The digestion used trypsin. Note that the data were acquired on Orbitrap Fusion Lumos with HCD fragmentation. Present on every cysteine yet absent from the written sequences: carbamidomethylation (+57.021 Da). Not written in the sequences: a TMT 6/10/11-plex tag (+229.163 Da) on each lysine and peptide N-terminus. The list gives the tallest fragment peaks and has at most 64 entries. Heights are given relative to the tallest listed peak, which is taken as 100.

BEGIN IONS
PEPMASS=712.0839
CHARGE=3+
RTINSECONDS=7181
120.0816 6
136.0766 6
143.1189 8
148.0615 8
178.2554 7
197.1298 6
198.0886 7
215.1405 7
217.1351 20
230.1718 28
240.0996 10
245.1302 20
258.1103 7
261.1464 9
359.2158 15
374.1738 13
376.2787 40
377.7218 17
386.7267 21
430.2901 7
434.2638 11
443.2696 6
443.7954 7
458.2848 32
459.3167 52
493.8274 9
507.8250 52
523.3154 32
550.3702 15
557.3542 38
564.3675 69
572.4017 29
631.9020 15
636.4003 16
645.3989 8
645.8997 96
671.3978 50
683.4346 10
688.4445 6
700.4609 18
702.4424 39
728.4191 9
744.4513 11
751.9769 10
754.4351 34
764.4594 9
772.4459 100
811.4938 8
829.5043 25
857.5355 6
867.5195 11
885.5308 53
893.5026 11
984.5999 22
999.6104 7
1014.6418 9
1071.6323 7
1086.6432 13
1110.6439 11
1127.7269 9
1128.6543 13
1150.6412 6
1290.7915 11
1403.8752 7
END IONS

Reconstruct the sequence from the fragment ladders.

Taking the precursor at m/z 712.0839 with its charge of 3+, we get a neutral mass of 2133.230 Da.

We read the y series from the C-terminus, starting from water plus a proton (19.018):
y1 376.2787: +357.2609 = K(+229.16)
y2 523.3154: +147.0367 = M(+15.99)
y3 636.4003: +113.0849 = L/I
y4 764.4594: +128.0591 = Q
y5 893.5026: +129.0432 = E
y? 1150.6412: +257.1386 = possibly R + T
Delta (MH+ - last y): 983.60 = an open gap

Reading the b ions from the N-terminus, with a proton (1.007) as the start:
b1 359.2158: +358.2085 = E with the terminal +229.16
b2 458.2848: +99.0690 = V
b3 557.3542: +99.0694 = V
b4 671.3978: +114.0436 = N
b5 772.4459: +101.0481 = T
b6 885.5308: +113.0849 = L/I
b7 984.5999: +99.0691 = V
b8 1071.6323: +87.0324 = S
b9 1128.6543: +57.0220 = G

Across the two ladders, b 1128.6543 to the complement of y 893.5026: 113.09 = L/I

Match: EVVNTLVSGIEQLM[Oxidation]K, calculated mass 2133.212 Da. These steps cannot tell L from I.

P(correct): 99%
Explained peaks:
376.2787 → y1
523.3154 → y2
636.4003 → y3
764.4594 → y4
893.5026 → y5
1150.6412 → y8
359.2158 → b1
458.2848 → b2
557.3542 → b3
671.3978 → b4
772.4459 → b5
885.5308 → b6
984.5999 → b7
1071.6323 → b8
1128.6543 → b9
459.3167 → y2-CH4SO
572.4017 → y3-CH4SO
700.4609 → y4-CH4SO
829.5043 → y5-CH4SO
999.6104 → y7-CH4SO
1086.6432 → y8-CH4SO
754.4351 → b5-H2O
867.5195 → b6-H2O
1110.6439 → b9-H2O
430.2901 → a2
744.4513 → a5
857.5355 → a6
230.1718 → whole tag
Probably co-isolated: KIGEQIYIVPFELE (3+), giving y1 148.0615, y2 261.1464, b5 1014.6418, b6 1127.7269, b7 1290.7915, b8 1403.8752